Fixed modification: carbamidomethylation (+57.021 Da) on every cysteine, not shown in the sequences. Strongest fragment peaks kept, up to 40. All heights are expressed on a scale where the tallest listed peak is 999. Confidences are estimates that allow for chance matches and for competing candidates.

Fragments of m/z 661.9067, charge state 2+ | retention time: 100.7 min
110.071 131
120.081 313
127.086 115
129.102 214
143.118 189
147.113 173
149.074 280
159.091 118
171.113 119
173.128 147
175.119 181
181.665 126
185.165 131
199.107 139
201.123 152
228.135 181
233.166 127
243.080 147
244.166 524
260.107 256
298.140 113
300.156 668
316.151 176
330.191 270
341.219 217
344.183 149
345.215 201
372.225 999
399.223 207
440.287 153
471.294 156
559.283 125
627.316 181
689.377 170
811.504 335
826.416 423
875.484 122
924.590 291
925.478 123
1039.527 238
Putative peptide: ADLVIGAVLVPGAK (prob. 90%)
Modified residues: none; Theoretical neutral mass: 1321.7969 Da; Precursor mass error: +1.4 ppm; Backbone bonds with an ion: 6 of 13; Protein match: Alanine dehydrogenase (ald, P9WQB1); Location: 232-245; Species: Mycobacterium tuberculosis; Observed mass: 1321.799 Da; Order not fixed by the main ion series: A1-L3, G6-L9, P11-A13
Peak labels:
m/z 147.113: y1 +K
m/z 372.225: y4 +PGA
m/z 471.294: y5 +V
m/z 811.504: y9
m/z 924.590: y10 +I
m/z 300.156: b3 +ADL
m/z 399.223: b4 +V
m/z 129.102: y1-H2O
m/z 201.123: y2-NH3
m/z 228.135: int(GAV)
m/z 341.219: int(VIGA)

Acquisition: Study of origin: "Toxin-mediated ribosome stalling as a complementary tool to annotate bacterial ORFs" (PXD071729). Species: Mycobacterium tuberculosis H37Rv. The proteins were cleaved with trypsin. The instrument used was Orbitrap Eclipse.